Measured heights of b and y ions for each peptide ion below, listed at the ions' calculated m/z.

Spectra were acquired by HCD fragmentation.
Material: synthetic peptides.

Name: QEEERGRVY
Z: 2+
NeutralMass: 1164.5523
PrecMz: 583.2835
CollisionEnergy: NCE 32
mass: [182.081, 258.108, 281.150, 325.690, 387.151, 390.212, 443.212, 454.733, 492.746, 494.272, 516.194, 519.254, 650.373, 672.295, 779.416]
i: [32, 13, 17, 50, 8, 99, 100, 88, 96, 57, 6, 17, 15, 6, 7]
ann: ["y1", "b2", "y2", "y5^2+", "b3", "y6^2+", "b7^2+", "y7^2+", "b8^2+", "y4", "b4", "y8^2+", "y5", "b5", "y6"]

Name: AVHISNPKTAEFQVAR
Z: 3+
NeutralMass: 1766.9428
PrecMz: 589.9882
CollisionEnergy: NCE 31
mass: [171.113, 175.119, 246.156, 308.172, 310.679, 345.224, 421.256, 424.243, 473.283, 474.767, 508.288, 510.285, 573.817, 574.807, 620.352, 630.838, 674.354, 749.394, 799.426, 820.431, 847.478, 921.479]
i: [9, 21, 12, 68, 4, 21, 32, 14, 42, 12, 51, 7, 6, 7, 100, 53, 24, 85, 10, 78, 8, 86]
ann: ["b2", "y1", "y2", "b3", "y5^2+", "y3", "b4", "b8^2+", "y4", "b9^2+", "b5", "b10^2+", "y10^2+", "b11^2+", "y5", "y11^2+", "y12^2+", "y6", "y14^2+", "y7", "b8", "y8"]

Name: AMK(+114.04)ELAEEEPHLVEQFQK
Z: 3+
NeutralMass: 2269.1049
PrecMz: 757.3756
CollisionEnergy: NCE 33
mass: [147.113, 203.085, 275.171, 422.240, 445.223, 514.780, 550.298, 563.306, 574.265, 679.341, 687.349, 692.349, 756.870, 758.387, 778.409, 792.389, 848.931, 860.914, 887.429, 891.493, 913.452, 1016.472, 1028.552, 1034.521, 1125.605, 1145.514, 1254.648, 1383.690, 1512.733, 1583.770]
i: [39, 14, 21, 28, 73, 27, 19, 74, 16, 48, 17, 16, 21, 8, 61, 63, 53, 4, 8, 64, 43, 6, 28, 18, 100, 5, 13, 13, 10, 8]
ann: ["y1", "b2", "y2", "y3", "b3", "y8^2+", "y4", "y9^2+", "b4", "y5", "b5", "y11^2+", "y12^2+", "b6", "y6", "y13^2+", "y14^2+", "b14^2+", "b7", "y7", "y15^2+", "b8", "y8", "y16^2+", "y9", "b9", "y10", "y11", "y12", "y13"]

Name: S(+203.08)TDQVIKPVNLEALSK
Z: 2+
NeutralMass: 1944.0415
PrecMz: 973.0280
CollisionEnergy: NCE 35
mass: [147.113, 234.145, 347.229, 418.266, 485.782, 547.309, 549.830, 655.906, 660.393, 719.935, 774.436, 777.448, 970.557, 1098.652, 1211.736, 1310.804]
i: [11, 40, 17, 22, 2, 9, 4, 2, 6, 7, 8, 6, 100, 50, 33, 8]
ann: ["y1", "y2", "y3", "y4", "y9^2+", "y5", "y10^2+", "y12^2+", "y6", "y13^2+", "y7", "y14^2+", "y9", "y10", "y11", "y12"]

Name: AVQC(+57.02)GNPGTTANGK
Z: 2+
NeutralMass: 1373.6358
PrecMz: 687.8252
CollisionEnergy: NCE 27
mass: [147.113, 171.113, 204.134, 299.171, 318.177, 373.196, 389.214, 459.202, 490.262, 516.224, 538.743, 591.310, 602.772, 630.266, 648.331, 652.307, 745.384, 784.341, 859.427, 885.388, 916.448, 1057.473, 1076.479, 1204.537]
i: [1, 17, 7, 25, 10, 3, 9, 8, 12, 3, 3, 6, 60, 18, 6, 5, 100, 2, 10, 2, 34, 1, 51, 13]
ann: ["y1", "b2", "y2", "b3", "y3", "y8^2+", "y4", "b4", "y5", "b5", "y11^2+", "y6", "y12^2+", "b6", "y7", "y13^2+", "y8", "b8", "y9", "b9", "y10", "b11", "y11", "y12"]

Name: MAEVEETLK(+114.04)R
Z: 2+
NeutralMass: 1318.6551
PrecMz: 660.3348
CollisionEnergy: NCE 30
mass: [175.119, 203.085, 332.127, 417.257, 431.196, 445.241, 494.775, 530.341, 559.296, 560.238, 594.815, 631.389, 689.281, 760.431, 790.329, 889.474, 988.542, 1117.585, 1188.622]
i: [13, 43, 66, 12, 10, 2, 6, 13, 4, 4, 7, 33, 1, 50, 1, 100, 52, 25, 11]
ann: ["y1", "b2", "b3", "y2", "b4", "y6^2+", "y7^2+", "y3", "y8^2+", "b5", "y9^2+", "y4", "b6", "y5", "b7", "y6", "y7", "y8", "y9"]

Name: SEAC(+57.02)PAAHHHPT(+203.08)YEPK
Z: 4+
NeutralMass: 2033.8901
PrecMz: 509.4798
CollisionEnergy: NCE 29
mass: [147.113, 217.082, 244.166, 288.119, 448.150, 529.923, 537.759, 583.267, 606.288, 606.946, 674.818, 710.336, 745.855, 794.381, 937.451]
i: [3, 100, 74, 20, 8, 47, 4, 9, 3, 14, 8, 9, 4, 92, 11]
ann: ["y1", "b2", "y2", "b3", "b4", "y12^3+", "y7^2+", "y13^3+", "y8^2+", "y14^3+", "y9^2+", "y10^2+", "y11^2+", "y12^2+", "y6"]

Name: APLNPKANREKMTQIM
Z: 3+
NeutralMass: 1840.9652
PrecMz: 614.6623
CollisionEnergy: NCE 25
mass: [150.058, 169.097, 263.142, 282.181, 396.224, 610.349, 675.869, 723.881, 726.393, 780.903, 790.422, 837.445, 846.964, 885.971]
i: [35, 26, 26, 13, 26, 4, 4, 65, 9, 43, 100, 43, 48, 13]
ann: ["y1", "b2", "y2", "b3", "b4", "b11^2+", "b12^2+", "y12^2+", "b13^2+", "y13^2+", "b14^2+", "y14^2+", "b15^2+", "y15^2+"]

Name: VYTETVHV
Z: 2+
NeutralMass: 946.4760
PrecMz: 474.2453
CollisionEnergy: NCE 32
mass: [118.086, 255.145, 263.139, 354.214, 364.187, 415.706, 424.711, 455.261, 584.304, 594.277, 685.352, 830.404, 848.415]
i: [3, 100, 21, 12, 2, 12, 2, 13, 13, 2, 69, 13, 19]
ann: ["y1", "y2", "b2", "y3", "b3", "b7^2+", "y7^2+", "y4", "y5", "b5", "y6", "b7", "y7"]

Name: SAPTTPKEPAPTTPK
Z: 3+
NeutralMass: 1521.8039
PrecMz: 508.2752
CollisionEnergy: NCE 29
mass: [147.113, 159.076, 244.166, 272.160, 345.213, 356.205, 455.237, 484.774, 533.301, 543.314, 583.824, 614.351, 634.348, 682.875, 683.372, 711.404, 718.393, 812.415, 840.446, 1065.594]
i: [2, 29, 25, 20, 3, 25, 2, 2, 21, 46, 21, 8, 15, 100, 63, 35, 3, 2, 3, 14]
ann: ["y1", "b2", "y2", "y5^2+", "y3", "y7^2+", "b9^2+", "y9^2+", "y10^2+", "y5", "y11^2+", "y6", "y12^2+", "y13^2+", "b7", "y7", "y14^2+", "b8", "y8", "y10"]

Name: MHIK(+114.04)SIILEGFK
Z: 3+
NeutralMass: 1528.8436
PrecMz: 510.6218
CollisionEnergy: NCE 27
mass: [147.113, 269.107, 294.181, 297.168, 312.668, 351.203, 353.710, 356.184, 382.191, 412.726, 469.268, 480.245, 593.329, 624.329, 631.379, 699.909, 706.413, 711.361, 819.497, 824.445, 906.529, 937.529]
i: [20, 24, 4, 7, 7, 18, 7, 4, 14, 15, 9, 32, 100, 11, 7, 9, 91, 9, 8, 23, 23, 6]
ann: ["y1", "b2", "y2", "y5^2+", "b4^2+", "y3", "y6^2+", "b5^2+", "b3", "b6^2+", "b7^2+", "y4", "y5", "b4", "y10^2+", "y11^2+", "y6", "b5", "y7", "b6", "y8", "b7"]

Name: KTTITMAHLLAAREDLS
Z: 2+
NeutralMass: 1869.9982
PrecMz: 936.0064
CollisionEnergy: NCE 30
mass: [110.071, 230.150, 331.198, 444.282, 545.329, 562.807, 619.305, 676.370, 690.342, 704.908, 714.369, 747.407, 761.379, 769.430, 770.911, 821.435, 826.943, 871.959, 874.463, 883.485, 884.466, 987.547, 997.550, 1110.634, 1124.606, 1195.643, 1326.683, 1427.731]
i: [15, 8, 15, 23, 8, 8, 15, 23, 38, 8, 15, 31, 54, 23, 15, 46, 62, 31, 85, 54, 38, 62, 31, 23, 100, 62, 38, 46]
ann: ["imm(H)", "b2", "b3", "b4", "b5", "y10^2+", "y5", "b6", "y6", "b13^2+", "y13^2+", "b7", "y7", "b14^2+", "y14^2+", "y15^2+", "b15^2+", "y16^2+", "y8", "b16^2+", "b8", "y9", "b9", "b10", "y10", "y11", "y12", "y13"]